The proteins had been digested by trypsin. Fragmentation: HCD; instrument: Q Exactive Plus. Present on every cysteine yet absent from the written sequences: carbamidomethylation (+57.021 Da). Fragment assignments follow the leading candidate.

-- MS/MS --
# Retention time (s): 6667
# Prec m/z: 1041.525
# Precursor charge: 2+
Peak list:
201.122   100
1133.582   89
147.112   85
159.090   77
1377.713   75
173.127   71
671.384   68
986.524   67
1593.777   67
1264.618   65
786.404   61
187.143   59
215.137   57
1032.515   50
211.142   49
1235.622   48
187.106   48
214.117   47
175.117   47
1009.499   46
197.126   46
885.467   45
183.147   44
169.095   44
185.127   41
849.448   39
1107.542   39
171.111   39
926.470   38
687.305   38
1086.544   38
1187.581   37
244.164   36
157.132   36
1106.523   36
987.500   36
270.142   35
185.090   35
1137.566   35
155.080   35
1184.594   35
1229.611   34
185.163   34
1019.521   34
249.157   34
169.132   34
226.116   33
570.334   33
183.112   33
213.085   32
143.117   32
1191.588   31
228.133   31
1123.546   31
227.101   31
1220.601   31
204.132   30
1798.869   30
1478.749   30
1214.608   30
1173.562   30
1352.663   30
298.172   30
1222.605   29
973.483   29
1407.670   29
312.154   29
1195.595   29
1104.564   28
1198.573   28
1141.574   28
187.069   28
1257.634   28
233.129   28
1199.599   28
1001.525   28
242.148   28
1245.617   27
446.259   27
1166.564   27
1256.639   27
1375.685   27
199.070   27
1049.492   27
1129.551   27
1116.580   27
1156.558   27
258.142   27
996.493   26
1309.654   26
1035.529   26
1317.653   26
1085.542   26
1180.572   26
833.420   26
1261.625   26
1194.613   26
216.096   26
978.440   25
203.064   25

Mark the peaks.
175.117 -> y1, 214.117 -> b3, 228.133 -> internal VAG, 298.172 -> internal TPV, 570.334 -> y6, 671.384 -> y7, 687.305 -> b8-H2O, 786.404 -> y8, 885.467 -> y9, 986.524 -> y10, 1032.515 -> p-H2O++, 1133.582 -> y11, 1264.618 -> y12, 1377.713 -> y13, 1478.749 -> y14, 1593.777 -> y15

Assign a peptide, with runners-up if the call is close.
{"AAAAGFDTLMFTVDTPVAGAR": 0.99}